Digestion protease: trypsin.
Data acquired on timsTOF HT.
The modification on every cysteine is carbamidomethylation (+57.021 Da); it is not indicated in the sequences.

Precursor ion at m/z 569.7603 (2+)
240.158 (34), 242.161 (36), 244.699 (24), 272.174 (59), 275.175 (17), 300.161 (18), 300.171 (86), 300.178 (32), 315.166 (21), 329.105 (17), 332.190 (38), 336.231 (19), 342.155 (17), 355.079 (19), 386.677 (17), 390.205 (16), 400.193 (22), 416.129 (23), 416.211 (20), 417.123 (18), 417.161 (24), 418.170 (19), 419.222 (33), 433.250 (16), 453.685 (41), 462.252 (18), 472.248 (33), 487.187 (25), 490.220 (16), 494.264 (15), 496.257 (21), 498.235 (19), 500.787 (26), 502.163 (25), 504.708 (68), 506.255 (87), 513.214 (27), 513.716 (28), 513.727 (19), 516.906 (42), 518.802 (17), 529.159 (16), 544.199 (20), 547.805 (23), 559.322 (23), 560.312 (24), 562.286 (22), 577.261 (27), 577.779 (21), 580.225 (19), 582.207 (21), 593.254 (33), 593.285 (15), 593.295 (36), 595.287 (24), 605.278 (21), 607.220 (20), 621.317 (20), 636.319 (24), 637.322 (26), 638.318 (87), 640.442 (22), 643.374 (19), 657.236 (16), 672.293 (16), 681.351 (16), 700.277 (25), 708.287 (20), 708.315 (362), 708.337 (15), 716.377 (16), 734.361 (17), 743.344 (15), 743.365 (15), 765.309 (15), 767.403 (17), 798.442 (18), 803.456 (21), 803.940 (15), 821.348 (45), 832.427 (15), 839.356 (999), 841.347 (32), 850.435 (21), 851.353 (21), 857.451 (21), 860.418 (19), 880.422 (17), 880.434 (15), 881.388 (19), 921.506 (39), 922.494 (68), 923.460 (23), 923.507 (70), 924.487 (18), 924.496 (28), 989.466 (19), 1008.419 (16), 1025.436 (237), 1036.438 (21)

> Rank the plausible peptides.
LWMDSSSGQK (prob. 99%)

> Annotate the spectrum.
272.17 [a2], 275.18 [y2], 300.17 [b2], 315.17 [y3-NH3], 332.19 [y3], 419.22 [y4], 504.71 [y9-NH3^2+], 506.26 [y5], 513.21 [y9^2+], 513.72 [y9^2+ iso1], 593.29 [y6], 708.32 [y7], 821.35 [y8-H2O], 839.36 [y8], 1008.42 [y9-NH3], 1025.44 [y9]

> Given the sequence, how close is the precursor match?
The calculated m/z comes out at 569.7635, for an error of -5.6 ppm.

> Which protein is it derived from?
VWFA domain-containing protein (NEF87_004186, A0ABY6HX00), residues 622 to 631.

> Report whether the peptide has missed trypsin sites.
Count: 0.